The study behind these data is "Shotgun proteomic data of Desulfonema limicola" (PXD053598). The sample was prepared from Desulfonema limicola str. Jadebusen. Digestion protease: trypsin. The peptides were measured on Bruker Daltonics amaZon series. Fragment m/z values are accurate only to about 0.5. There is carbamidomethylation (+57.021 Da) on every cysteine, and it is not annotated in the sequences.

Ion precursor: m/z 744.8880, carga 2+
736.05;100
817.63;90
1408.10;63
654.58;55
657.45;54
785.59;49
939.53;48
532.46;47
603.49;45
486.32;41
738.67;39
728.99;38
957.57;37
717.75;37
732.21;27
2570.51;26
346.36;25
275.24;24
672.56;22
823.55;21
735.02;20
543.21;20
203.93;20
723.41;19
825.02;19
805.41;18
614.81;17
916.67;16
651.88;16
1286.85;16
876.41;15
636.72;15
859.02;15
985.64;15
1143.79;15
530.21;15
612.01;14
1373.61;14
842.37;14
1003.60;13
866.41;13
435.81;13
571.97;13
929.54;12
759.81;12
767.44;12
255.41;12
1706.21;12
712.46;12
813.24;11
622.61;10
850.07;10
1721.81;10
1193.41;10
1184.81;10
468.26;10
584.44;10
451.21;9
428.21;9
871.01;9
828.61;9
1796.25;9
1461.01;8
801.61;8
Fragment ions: 736.05 (parent-H2O++); 817.63 (y8); 785.59 (b8); 939.53 (b10-H2O); 532.46 (y5); 603.49 (y6); 486.32 (b5); 957.57 (b10); 346.36 (y4); 275.24 (y3); 672.56 (b7); 916.67 (y9); 651.88 (y13++); 985.64 (y10-H2O); 1143.79 (b11); 1003.60 (y10); 767.44 (b8-H2O); 468.26 (b5-H2O)
Rank 1: DAEGLSVLTAWAAGK [firm, 99%]
Modifications: none
Formula: C66H105N17O22
Mass error: -0.4 ppm
Bonds covered: 9 of 14
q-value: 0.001
Protein match: Acetyl-CoA decarbonylase/synthase complex, subunit gamma (cdhE, A0A975B8R6)
Position in protein: 369-383
Protein's organism: Desulfonema limicola
Measured neutral mass: 1487.761 Da